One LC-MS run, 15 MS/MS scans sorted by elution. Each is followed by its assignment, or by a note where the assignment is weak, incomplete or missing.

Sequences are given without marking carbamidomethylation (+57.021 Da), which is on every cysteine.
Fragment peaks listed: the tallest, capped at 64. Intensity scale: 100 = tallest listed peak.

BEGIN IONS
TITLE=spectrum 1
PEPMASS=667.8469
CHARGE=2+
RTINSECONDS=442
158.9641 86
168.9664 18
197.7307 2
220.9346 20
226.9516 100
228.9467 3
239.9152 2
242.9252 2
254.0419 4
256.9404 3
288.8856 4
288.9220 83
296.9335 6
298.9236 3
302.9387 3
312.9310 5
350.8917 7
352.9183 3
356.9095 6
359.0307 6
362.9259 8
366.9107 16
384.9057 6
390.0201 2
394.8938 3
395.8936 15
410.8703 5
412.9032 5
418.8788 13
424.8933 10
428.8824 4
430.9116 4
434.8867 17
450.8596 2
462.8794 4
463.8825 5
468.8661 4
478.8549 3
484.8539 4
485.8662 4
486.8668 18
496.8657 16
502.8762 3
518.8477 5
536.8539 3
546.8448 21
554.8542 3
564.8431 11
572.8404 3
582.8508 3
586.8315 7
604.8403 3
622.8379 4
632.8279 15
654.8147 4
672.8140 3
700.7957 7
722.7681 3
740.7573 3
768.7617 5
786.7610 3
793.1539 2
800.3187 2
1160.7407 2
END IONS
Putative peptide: unidentified

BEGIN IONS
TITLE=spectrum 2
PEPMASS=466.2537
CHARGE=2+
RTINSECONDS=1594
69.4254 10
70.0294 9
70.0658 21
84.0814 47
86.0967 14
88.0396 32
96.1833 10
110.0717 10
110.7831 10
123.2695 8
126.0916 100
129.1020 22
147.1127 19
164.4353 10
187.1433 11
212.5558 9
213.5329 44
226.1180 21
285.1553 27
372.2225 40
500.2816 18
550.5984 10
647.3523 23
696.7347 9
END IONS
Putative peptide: NK[+42.0106]FGAPQK
Reliability: 85%
Elemental formula: C42H66N12O12
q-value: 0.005
Assigned peaks:
| m/z | ion |
|---|---|
| 70.07 | Imm-P |
| 84.08 | Imm-K-NH3 |
| 126.09 | Imm-K(ac)-NH3 |
| 129.10 | y1-H2O |
| 147.11 | y1 |
| 226.12 | int(GAP) |
| 285.16 | b2 |
| 372.22 | y3 |
| 500.28 | y5 |
| 647.35 | y6 |

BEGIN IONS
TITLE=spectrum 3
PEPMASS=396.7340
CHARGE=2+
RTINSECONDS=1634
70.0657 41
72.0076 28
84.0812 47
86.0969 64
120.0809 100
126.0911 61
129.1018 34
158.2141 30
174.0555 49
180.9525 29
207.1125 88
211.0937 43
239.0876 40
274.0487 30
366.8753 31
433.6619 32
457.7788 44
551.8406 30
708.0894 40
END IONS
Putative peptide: unassigned

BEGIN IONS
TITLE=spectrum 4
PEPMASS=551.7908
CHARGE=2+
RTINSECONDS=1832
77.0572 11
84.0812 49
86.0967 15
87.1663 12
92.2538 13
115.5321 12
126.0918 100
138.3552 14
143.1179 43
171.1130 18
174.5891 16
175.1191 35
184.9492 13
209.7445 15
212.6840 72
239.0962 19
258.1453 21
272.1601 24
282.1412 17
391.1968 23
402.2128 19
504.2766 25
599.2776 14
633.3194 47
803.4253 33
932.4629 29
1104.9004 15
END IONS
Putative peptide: VAEK[+42.0106]ELTDR
Reliability: 98%
Elemental formula: C46H79N13O18
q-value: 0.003
Assigned peaks:
| m/z | ion |
|---|---|
| 86.10 | Imm-L/I |
| 126.09 | Imm-K(ac)-NH3 |
| 143.12 | a2 |
| 171.11 | b2 |
| 175.12 | y1 |
| 272.16 | a3 |
| 282.14 | b3-H2O |
| 391.20 | y3 |
| 402.21 | y6^2 |
| 504.28 | y4 |
| 633.32 | y5 |
| 803.43 | y6 |
| 932.46 | y7 |

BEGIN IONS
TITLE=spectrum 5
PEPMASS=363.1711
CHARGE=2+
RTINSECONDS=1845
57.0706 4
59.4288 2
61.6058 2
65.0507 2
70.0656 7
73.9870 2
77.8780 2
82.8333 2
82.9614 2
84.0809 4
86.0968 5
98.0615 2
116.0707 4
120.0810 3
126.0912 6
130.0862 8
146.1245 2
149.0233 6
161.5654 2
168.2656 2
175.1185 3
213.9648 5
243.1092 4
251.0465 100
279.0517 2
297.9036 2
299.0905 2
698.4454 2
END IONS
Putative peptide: unknown

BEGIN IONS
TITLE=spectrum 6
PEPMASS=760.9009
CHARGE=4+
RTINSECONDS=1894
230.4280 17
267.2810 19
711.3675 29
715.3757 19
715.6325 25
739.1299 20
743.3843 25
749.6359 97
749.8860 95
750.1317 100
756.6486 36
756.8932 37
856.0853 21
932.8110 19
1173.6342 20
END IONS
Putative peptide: no peptide assigned

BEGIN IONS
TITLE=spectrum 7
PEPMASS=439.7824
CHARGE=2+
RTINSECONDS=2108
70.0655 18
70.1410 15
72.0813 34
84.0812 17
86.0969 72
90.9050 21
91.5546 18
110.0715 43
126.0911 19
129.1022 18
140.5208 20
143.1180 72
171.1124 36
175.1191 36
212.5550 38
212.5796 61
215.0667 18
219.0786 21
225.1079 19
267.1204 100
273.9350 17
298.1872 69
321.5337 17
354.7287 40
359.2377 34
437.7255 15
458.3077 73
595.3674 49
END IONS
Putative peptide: AVLHVALR
Reliability: 85%
Elemental formula: C40H71N13O9
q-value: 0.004
Assigned peaks:
| m/z | ion |
|---|---|
| 72.08 | Imm-V |
| 86.10 | Imm-L/I |
| 110.07 | Imm-H |
| 143.12 | a2 |
| 171.11 | b2 |
| 175.12 | y1 |
| 298.19 | y5^2 |
| 354.73 | y6^2 |
| 359.24 | y3 |
| 458.31 | y4 |
| 595.37 | y5 |

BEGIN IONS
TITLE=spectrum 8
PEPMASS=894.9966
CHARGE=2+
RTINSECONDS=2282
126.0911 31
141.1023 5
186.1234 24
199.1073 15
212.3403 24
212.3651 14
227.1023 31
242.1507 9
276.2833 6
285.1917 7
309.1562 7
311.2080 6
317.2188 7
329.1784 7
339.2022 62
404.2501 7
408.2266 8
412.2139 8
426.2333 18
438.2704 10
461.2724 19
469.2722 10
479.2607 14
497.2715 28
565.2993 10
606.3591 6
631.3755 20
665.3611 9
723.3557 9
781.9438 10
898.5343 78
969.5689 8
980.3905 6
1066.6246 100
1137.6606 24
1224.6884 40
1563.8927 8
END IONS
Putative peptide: TPKSVSLKGAPAM[+15.9949]TSKK[+42.0106]
Reliability: 30%
Other candidates: TPKSVSLKGAPAM[+15.9949]TSK[+42.0106]K (20%)
Assigned peaks (top candidate):
| m/z | ion |
|---|---|
| 126.09 | Imm-K(ac)-NH3 |
| 199.11 | b2 |
| 317.22 | y2 |
| 404.25 | y3 |
| 898.53 | b9 |
| 969.57 | b10 |
| 1066.62 | b11 |
| 1137.66 | b12 |

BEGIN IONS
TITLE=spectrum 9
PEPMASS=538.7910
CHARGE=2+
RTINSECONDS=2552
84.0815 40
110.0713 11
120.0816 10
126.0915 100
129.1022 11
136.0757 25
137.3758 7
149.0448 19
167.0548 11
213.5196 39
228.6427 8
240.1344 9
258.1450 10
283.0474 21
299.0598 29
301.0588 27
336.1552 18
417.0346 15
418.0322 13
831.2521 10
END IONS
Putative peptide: unidentified

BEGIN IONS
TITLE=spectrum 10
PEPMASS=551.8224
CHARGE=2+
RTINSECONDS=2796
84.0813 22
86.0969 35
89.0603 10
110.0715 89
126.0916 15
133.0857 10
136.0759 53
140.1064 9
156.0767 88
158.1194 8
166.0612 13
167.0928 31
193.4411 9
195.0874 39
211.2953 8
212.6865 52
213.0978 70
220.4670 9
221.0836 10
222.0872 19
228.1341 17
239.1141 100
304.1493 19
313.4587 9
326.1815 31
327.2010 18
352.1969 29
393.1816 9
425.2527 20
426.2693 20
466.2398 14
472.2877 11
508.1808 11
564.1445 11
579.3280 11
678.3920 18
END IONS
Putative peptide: no reliable match

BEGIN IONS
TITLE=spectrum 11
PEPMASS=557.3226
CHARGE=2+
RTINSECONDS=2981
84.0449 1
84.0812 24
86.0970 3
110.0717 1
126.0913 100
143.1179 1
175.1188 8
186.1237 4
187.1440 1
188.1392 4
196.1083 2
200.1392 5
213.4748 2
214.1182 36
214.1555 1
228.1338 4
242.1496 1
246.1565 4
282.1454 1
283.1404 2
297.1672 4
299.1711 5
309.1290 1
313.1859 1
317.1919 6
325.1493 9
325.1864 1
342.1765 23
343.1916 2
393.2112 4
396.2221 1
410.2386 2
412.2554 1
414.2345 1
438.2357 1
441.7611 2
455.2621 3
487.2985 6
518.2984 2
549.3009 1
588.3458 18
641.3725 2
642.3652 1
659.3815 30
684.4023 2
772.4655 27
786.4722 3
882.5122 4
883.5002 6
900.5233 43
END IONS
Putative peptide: no peptide assigned

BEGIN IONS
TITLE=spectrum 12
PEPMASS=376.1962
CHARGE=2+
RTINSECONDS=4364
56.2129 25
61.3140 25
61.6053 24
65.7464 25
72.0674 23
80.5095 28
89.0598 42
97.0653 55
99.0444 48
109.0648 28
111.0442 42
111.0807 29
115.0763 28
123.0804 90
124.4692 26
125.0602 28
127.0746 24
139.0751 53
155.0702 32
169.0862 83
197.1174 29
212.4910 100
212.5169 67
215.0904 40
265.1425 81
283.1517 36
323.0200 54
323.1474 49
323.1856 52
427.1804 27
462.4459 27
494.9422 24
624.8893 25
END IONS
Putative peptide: unknown

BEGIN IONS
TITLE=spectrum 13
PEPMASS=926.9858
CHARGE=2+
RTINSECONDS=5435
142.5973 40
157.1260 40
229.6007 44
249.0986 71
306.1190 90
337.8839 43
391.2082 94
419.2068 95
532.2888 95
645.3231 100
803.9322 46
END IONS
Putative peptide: [-17.0265]-QHGIILK[+42.0106]MVYPQADSK
Reliability: 75%
Other candidates: [-17.0265]-QHGIILKMVYPQADSK[+42.0106] (15%)
Assigned peaks (top candidate):
| m/z | ion |
|---|---|
| 249.10 | b2 |
| 306.12 | b3 |
| 391.21 | a4 |
| 419.21 | b4 |
| 532.29 | b5 |
| 645.32 | y6 |

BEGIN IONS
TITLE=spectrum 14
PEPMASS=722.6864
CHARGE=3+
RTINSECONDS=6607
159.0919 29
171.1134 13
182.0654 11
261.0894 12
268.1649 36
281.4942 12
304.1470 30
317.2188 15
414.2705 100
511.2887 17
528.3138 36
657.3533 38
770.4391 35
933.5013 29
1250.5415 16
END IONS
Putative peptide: GITWGEDTLMEYLENPK[+42.0106]K
Reliability: 85%
Elemental formula: C97H148N22O32S
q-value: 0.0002
Assigned peaks:
| m/z | ion |
|---|---|
| 159.09 | Imm-W |
| 171.11 | b2 |
| 261.09 | int(ME) |
| 268.16 | int(PK[+42.0106]) |
| 317.22 | y2 |
| 414.27 | y3 |
| 511.29 | y4-NH3 |
| 528.31 | y4 |
| 657.35 | y5 |
| 770.44 | y6 |
| 933.50 | y7 |

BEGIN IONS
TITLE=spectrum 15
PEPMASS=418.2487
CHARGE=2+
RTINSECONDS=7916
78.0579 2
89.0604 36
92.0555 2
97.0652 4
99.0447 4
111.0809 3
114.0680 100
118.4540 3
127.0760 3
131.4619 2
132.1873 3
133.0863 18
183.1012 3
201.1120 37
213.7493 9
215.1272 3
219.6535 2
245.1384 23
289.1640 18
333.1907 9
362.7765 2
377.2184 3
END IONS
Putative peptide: unassigned

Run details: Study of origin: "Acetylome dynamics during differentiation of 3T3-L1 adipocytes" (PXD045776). The analysed material came from Mus musculus. The peptides result from digestion with trypsin. MS/MS acquired on Q Exactive HF.